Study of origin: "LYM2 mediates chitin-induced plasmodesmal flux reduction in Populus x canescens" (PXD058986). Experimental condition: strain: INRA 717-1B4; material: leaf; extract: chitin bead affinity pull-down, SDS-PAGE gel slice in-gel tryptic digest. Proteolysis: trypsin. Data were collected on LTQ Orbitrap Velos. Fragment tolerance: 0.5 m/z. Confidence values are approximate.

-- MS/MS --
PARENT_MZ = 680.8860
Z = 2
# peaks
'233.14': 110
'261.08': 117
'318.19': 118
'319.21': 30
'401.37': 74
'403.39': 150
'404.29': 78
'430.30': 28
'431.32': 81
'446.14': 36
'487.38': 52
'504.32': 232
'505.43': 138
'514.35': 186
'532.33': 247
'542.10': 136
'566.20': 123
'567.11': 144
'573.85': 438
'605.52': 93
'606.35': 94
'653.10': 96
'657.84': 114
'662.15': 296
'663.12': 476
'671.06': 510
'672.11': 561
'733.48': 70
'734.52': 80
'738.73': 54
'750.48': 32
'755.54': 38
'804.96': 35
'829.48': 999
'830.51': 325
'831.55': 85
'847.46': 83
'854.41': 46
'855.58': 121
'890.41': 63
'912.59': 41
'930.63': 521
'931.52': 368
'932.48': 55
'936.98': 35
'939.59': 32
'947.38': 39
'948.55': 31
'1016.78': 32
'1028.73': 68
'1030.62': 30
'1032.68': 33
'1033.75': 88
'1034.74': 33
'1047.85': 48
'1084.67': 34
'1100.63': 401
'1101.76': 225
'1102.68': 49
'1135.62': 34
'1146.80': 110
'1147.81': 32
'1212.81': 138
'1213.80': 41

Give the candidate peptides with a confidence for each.
  FLGLTPQSLAWK, probability 0.98

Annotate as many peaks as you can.
| m/z | ion |
|---|---|
| 233.14 | a(2) |
| 261.08 | b(2) |
| 318.19 | b(3) |
| 404.29 | y(3) |
| 431.32 | b(4) |
| 504.32 | a(5) |
| 514.35 | b(5)-18 |
| 532.33 | b(5) |
| 672.11 | prec-18^2+ |
| 829.48 | y(7) |
| 830.51 | y(7) isotope |
| 912.59 | y(8)-18 |
| 930.63 | y(8) |
| 931.52 | y(8) isotope |
| 939.59 | b(9)-18 |
| 1028.73 | b(10) |
| 1100.63 | y(10) |
| 1101.76 | y(10) isotope |

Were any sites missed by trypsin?
Missed cleavages: none.

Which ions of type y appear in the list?
y3, y7, y8 and y10.